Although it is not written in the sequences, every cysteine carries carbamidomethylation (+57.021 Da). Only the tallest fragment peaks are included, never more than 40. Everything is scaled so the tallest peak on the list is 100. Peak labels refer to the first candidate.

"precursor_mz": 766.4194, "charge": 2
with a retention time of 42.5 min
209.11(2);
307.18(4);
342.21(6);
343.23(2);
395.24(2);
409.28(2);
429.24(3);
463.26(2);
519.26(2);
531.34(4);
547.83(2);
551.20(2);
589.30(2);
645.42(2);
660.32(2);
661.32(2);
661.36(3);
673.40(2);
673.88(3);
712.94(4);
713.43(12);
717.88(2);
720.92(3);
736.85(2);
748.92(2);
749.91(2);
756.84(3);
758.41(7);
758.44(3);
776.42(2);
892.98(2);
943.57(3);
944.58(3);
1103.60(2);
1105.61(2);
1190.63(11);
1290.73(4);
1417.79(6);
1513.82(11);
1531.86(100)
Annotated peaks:
mz,ion
342.21,b3
429.24,b4
531.34,y5
660.32,b6
943.57,y9
1103.60,y10
1190.63,y11
1417.79,y13
Proposed peptide: NKVSCADILALATR, fairly high
PTMs: only the fixed ones | Formula: C64H114N20O21S | Theoretical neutral mass: 1530.8188 Da | Mass error: +3.5 ppm | Bond coverage: 6 of 13 | Observed mass: 1530.824 Da

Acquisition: Taxonomy: Arabidopsis thaliana. The sample: material: seedlings; time: 10 days; extract: anti-GFP immunoprecipitation. Proteolysis: trypsin. Note that the data were acquired on timsTOF Pro with CID fragmentation.